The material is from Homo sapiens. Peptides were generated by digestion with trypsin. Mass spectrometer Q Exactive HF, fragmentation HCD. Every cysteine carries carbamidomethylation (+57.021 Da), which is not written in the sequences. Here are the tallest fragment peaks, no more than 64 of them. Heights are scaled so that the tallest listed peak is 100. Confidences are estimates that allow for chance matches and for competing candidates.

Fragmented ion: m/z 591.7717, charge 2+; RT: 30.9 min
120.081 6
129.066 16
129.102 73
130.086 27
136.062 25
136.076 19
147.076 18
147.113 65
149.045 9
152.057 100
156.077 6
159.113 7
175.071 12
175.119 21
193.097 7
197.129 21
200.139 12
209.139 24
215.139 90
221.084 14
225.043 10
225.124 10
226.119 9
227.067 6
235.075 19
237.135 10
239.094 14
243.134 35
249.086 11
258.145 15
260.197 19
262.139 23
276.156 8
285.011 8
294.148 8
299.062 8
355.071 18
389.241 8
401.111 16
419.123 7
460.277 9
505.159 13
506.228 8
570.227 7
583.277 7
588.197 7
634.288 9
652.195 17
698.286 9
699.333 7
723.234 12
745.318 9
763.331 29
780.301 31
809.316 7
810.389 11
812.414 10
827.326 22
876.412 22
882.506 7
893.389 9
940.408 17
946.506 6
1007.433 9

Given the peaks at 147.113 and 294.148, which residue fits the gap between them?
Observed difference: 147.035. Matching residue: methionine (M) with oxidation. Residue mass: 147.035.

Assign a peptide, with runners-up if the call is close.
EIIEQM[Oxidation]EM[Oxidation]K
P(correct): 99%

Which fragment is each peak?
y1-H2O 129.102 | y1-NH3 130.086 | y1 147.113 | a2 215.139 | b2-H2O 225.124 | b2 243.134 | y2 294.148 | y4-CH4SO 506.228 | y4 570.227 | y5-CH4SO 634.288 | y5 698.286 | y6-CH4SO 763.331 | y6-H2O 809.316 | y6 827.326 | y7-CH4SO 876.412 | y7 940.408

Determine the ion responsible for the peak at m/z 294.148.
m/z: 294.148 | Ion: y2 | Description: the last 2 residues (MK), charge 1+